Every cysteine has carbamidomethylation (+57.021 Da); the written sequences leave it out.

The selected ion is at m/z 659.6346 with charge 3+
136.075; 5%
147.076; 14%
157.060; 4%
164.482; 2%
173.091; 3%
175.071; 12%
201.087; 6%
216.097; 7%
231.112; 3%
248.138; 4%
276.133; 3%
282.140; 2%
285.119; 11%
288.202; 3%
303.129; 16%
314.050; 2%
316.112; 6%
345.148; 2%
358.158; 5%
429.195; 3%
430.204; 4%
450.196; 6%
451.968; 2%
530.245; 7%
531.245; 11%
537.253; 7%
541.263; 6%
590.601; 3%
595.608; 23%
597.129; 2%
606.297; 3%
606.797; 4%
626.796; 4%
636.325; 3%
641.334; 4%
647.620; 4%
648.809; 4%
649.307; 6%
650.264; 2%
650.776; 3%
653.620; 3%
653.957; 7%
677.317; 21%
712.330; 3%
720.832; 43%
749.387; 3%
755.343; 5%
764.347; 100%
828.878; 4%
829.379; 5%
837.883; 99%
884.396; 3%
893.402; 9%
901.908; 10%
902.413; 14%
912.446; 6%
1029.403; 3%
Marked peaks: 537.253 -> y5, 636.325 -> y6, 541.263 -> y10++, 648.809 -> y12++, 677.317 -> y13++, 764.347 -> y15++, 837.883 -> y16++, 175.071 -> b2, 303.129 -> b3, 450.196 -> b4, 712.330 -> y14-NH3++, 755.343 -> y15-H2O++, 828.878 -> y16-H2O++, 829.379 -> y16-NH3++, 893.402 -> y17-NH3++, 157.060 -> b2-H2O, 285.119 -> b3-H2O, 147.076 -> a2, 653.620 -> precursor-H2O+++, 653.957 -> precursor-NH3+++, 216.097 -> int(SQ), 248.138 -> int(QF-CO), 276.133 -> int(QF), 649.307 -> y12++ isotope
Best candidate: SSQFSSGSQSSRDVTSSSR
Confidence: 99%
Elemental formula: C76H125N27O35
Precursor mass error: -0.6 ppm
Intensity explained: 64%
Cleavages seen: 8 of 18
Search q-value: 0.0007
From protein: Keratin, type I cytoskeletal 14 (KRT14, P02533)
Protein positions: 428-446
Precursor neutral mass: 1975.882 Da
Cleavage: one end was not made by the enzyme
Order not shown by the fragments: S8-Q9, S10-D13, T15-R19

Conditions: Source species: Homo sapiens. Conditions of this sample: strain: HEK293T; material: immunoprecipitated Flag-tagged G6PD (gel band); extract: anti-Flag immunoprecipitation, in-gel tryptic digest. Proteins were cut into peptides with trypsin. Mass spectrometer: Q Exactive. Fragmentation method: HCD.